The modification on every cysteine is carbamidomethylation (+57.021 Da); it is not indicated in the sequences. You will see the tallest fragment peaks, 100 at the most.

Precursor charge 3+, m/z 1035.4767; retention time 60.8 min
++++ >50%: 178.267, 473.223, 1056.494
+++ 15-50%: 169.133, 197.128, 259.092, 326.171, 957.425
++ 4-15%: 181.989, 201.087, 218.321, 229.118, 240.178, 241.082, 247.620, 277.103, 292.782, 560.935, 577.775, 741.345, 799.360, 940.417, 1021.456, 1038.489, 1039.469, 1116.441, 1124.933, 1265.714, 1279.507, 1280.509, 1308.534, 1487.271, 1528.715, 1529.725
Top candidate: AEEAAQENASDYLAIPSENKENSAVPVEE
Probability: 0.60
Precursor neutral mass: 3103.408 Da
Peaks accounted for: {"y4+": 473.223, "y2-H2O+": 259.092, "int(PVE)": 326.171, "y2+": 277.103, "y14+ M+1": 1529.725, "b11+": 1116.441, "y14+": 1528.715, "b12+ M+1": 1280.509, "b12+": 1279.507, "b2+": 201.087}

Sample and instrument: Digestion enzyme: trypsin. The measurements used Orbitrap Fusion Lumos as the mass spectrometer and HCD for fragmentation.